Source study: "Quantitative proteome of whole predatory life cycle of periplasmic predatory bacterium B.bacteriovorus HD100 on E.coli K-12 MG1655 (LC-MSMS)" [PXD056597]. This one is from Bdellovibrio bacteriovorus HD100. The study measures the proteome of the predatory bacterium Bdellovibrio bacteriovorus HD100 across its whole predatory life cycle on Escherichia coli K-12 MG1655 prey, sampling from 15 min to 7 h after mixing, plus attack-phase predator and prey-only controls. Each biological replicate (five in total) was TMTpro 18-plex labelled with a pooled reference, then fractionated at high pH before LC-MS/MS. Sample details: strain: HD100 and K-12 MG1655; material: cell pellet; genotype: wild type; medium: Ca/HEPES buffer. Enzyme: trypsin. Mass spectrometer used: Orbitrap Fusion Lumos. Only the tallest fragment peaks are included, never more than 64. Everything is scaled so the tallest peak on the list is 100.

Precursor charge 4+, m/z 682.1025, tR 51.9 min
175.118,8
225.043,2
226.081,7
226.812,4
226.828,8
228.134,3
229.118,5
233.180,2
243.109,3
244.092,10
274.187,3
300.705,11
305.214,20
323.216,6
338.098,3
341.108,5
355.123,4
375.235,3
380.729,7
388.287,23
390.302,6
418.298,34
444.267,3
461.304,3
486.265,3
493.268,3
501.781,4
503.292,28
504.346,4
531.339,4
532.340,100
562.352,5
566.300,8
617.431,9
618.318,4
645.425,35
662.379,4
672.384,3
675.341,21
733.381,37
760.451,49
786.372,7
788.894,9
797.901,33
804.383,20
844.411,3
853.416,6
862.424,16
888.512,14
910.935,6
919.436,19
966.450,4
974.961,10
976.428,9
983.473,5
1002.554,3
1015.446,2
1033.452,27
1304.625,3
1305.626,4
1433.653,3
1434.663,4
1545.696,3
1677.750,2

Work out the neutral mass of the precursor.
Mass (neutral) 2724.381 Da, computed as (m/z − 1.00728) × 4.

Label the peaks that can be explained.
y(1)+ +R at 175.118; y(2)+ +V at 274.187; y(3)+ +T at 375.235; y(4)+ +Q at 503.292; y(5)+ +D at 618.318; y(6)+ +G at 675.341; y(7)+ +E at 804.383; y(9)+ +GD at 976.428; y(10)+ +G at 1033.452; y(11)++ +K[TMTpro] at 733.381; y(12)++ +E at 797.901; y(13)++ +E at 862.424; y(14)++ +N at 919.436; y(15)++ +Q at 983.473; b(1)+ +[TMTpro]-L at 418.298; b(2)+ +N at 532.340; b(3)+ +L at 645.425; b(4)+ +D at 760.451; b(5)+ +Q at 888.512; b(6)+ +N at 1002.554; y(4)-NH3+ at 486.265; y(7)-H2O+ at 786.372; y(10)-H2O+ at 1015.446; y(12)-H2O++ at 788.894; y(13)-H2O++ at 853.416; y(14)-NH3++ at 910.935; y(15)-NH3++ at 974.961; a(1)+ at 390.302; a(2)+ at 504.346; a(3)+ at 617.431; internal-NL at 228.134; internal-LD at 229.118; internal-QN at 243.109; internal-DQ at 244.092; internal-EK[TMTpro] at 562.352; internal-K[TMTpro]GGD at 662.379; tag ion at 305.214

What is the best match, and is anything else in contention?
[TMTpro]-LNLDQNEEK[TMTpro]GGDEGDQTVR
Reliability: very strong

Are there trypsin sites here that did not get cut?
The missed-cleavage count is 1, with no cut after K9.

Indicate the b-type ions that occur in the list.
b1, b2, b3, b4, b5 and b6.

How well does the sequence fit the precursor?
-0.1 ppm, based on a calculated m/z of 682.1026.

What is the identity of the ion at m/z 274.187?
That's y(2)+ at m/z 274.187, in other words the last 2 residues (VR), charge 1+.